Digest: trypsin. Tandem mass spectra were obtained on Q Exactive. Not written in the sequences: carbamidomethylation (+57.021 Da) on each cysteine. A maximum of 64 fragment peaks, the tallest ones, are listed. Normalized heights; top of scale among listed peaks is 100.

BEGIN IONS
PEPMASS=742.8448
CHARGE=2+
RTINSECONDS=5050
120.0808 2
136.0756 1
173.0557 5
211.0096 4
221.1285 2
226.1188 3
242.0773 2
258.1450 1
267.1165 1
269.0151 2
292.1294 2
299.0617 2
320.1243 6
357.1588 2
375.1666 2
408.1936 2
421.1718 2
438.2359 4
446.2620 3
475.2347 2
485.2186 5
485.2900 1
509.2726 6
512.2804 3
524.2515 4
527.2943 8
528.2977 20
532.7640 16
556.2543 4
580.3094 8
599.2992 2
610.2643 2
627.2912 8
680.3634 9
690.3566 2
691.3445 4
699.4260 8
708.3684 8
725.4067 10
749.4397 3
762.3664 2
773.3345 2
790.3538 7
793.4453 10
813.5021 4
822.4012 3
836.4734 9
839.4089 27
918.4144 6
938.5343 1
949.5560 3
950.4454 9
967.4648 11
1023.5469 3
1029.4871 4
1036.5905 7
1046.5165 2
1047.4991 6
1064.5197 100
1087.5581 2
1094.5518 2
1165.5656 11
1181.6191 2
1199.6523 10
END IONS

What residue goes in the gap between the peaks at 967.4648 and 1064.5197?
The match is proline (P): gap 97.0549, residue mass 97.0528.

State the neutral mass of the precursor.
With 1.00728 as the proton mass, (m/z − 1.00728) × 2 = 1483.675 Da.

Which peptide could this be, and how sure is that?
* (+43.01)-EFTPQMQAAYQK | 90%

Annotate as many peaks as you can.
438.2359 is y3 +YQK | 509.2726 is y4 +A | 580.3094 is y5 +A | 708.3684 is y6 +Q | 839.4089 is y7 +M | 967.4648 is y8 +Q | 1064.5197 is y9 +P | 532.7640 is y9^2+ | 1165.5656 is y10 +T | 173.0557 is b1 +(+43.01)-E | 320.1243 is b2 +F | 421.1718 is b3 +T | 258.1450 is y2-NH3 | 691.3445 is y6-NH3 | 950.4454 is y8-NH3 | 1047.4991 is y9-NH3 | 524.2515 is y9-NH3^2+ | 292.1294 is a2 | 226.1188 is internal PQ | 357.1588 is internal PQM | 485.2186 is internal PQMQ | 556.2543 is internal PQMQA | 627.2912 is internal PQMQAA | 120.0808 is Imm-F | 136.0756 is Imm-Y

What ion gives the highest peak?
mz=1064.5197; ion=y9; description=the last 9 residues (PQMQAAYQK), charge 1+

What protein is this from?
Hemoglobin subunit delta (HBD, P02042), residues 122 to 133.

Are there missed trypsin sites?
It has none.

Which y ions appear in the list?
y3, y4, y5, y6, y7, y8, y9 and y10.